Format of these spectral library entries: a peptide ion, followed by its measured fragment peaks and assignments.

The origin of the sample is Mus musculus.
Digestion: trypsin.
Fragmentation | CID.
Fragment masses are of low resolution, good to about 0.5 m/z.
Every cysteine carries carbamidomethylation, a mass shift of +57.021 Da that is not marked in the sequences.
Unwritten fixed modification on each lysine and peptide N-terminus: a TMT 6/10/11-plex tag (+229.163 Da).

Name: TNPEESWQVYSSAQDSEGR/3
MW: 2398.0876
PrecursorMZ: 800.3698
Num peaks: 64
361.17 4 y3
445.23 4 b2
448.17 6 y4
523.39 3
528.54 10
537.11 4
537.88 6
550.28 3 y10++
550.98 4
563.15 13 y5
564.22 5 y5 isotope
601.72 18 b8++
651.27 100 b9++
664.07 4
671.25 3 b4
673.17 5 y6-H2O
691.13 15 y6
692.17 7 y6 isotope
732.88 51
747.30 3
748.52 4
762.25 15 y7
763.23 9 y7 isotope
767.09 7
768.28 5
770.20 3
774.25 3
776.39 41
779.53 4
780.23 4
782.95 6
788.89 33
791.86 5
810.94 8
832.20 3
846.53 32
849.27 12 y8
850.34 10
851.34 4
869.23 4
887.29 6 b6
888.29 5
919.20 4
919.99 4
936.28 12 y9
937.57 14
976.90 5
1020.15 4
1020.93 10
1073.41 3 b7
1074.43 5
1076.31 4
1084.87 5
1099.36 10 y10
1100.36 12
1101.49 5
1199.43 4
1201.47 3 b8
1202.50 4
1300.45 6 b9
1301.47 9
1302.63 6
1464.52 3
1465.58 3
ID confidence: 99%

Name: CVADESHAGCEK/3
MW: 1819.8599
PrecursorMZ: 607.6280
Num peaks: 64
225.24 3
230.18 2
354.26 2
376.30 15 y1
390.12 3 b1
465.70 16 y6++
466.38 10
482.72 3
489.14 3 b2
491.60 4
492.47 4
500.87 45
505.40 29 y2 or b7-H2O++
506.22 30
509.52 75 y7++
514.63 53 b7++
515.26 49
536.29 6
537.03 3
541.37 6
550.45 100 b8++
560.19 4 b3
564.97 14
569.85 2
574.00 51 y8++
577.44 5
578.99 32 b9++
585.80 2
587.16 2
591.56 2
592.30 3
595.98 6
601.83 55 precursor-H2O+++
602.69 4
613.51 3
644.93 3
650.31 2
658.87 15 b10++
665.22 20 y3
666.16 6 y3 isotope
666.98 6
675.25 39 b4
676.27 10 b4 isotope
677.74 3
709.71 3
716.26 4 y11++
717.04 3
722.31 90 y4
723.51 49
793.29 64 y5
794.43 27 y5 isotope
795.77 2
804.27 38 b5
805.31 12 b5 isotope
806.30 2
832.24 10
832.98 8
833.66 8
834.30 4
873.27 7 b6-H2O
874.22 2 b6-H2O isotope
891.27 31 b6
892.44 14 b6 isotope
930.56 2
ID confidence: 99%